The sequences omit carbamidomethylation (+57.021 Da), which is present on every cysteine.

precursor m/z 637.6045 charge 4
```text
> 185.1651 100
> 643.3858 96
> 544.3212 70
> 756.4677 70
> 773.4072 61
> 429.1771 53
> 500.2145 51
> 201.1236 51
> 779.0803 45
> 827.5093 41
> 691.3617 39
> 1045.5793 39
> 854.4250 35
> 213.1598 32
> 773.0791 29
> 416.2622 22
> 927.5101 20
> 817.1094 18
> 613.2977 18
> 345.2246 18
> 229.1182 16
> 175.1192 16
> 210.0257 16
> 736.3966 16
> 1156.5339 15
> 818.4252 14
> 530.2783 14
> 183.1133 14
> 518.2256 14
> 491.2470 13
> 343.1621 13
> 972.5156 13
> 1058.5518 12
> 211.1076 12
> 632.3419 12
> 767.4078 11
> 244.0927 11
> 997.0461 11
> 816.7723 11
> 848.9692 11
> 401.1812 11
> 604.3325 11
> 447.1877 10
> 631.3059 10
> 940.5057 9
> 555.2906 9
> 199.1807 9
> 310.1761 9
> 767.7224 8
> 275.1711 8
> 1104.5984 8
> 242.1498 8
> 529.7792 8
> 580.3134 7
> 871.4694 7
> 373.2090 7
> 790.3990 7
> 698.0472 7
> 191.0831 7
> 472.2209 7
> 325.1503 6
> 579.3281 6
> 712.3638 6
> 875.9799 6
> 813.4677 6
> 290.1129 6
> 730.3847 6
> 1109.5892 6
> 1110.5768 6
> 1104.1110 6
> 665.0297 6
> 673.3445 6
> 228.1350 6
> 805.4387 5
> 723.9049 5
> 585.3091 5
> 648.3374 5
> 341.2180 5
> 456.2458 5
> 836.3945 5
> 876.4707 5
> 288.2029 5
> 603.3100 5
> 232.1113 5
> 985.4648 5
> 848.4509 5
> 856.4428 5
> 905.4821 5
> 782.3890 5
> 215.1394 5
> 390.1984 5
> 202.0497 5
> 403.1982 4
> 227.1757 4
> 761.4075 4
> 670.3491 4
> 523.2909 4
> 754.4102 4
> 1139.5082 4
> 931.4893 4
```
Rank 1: VIQDVLEDKVLSVHTDPVHLYK, secure, 99%
Modified residues: none | Formula: C116H187N29O35 | Mass error: +5.7 ppm | Explained intensity: 22% | From protein: Ras GTPase-activating-like protein IQGAP3 (IQGAP3, Q86VI3) | Protein positions: 1059-1080 | Organism: Homo sapiens | Precursor neutral mass: 2546.389 Da
Annotation:
185.17 a2
779.08 y20+++
213.16 b2
817.11 y21+++ M+1
736.40 y19+++
343.16 int(QDV)
972.52 y8
997.05 y17++
816.77 y21+++
940.51 y16++
555.29 y9++
310.18 y2
871.47 y7
698.05 y18+++
875.98 y15++
665.03 y17+++
648.34 y11++
341.22 b3
456.25 b4
754.41 y13++
931.49 y16-H2O++

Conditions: The analysed material came from Homo sapiens. Sample conditions: material: glioblastoma cell line cells. Precursors were fragmented using HCD.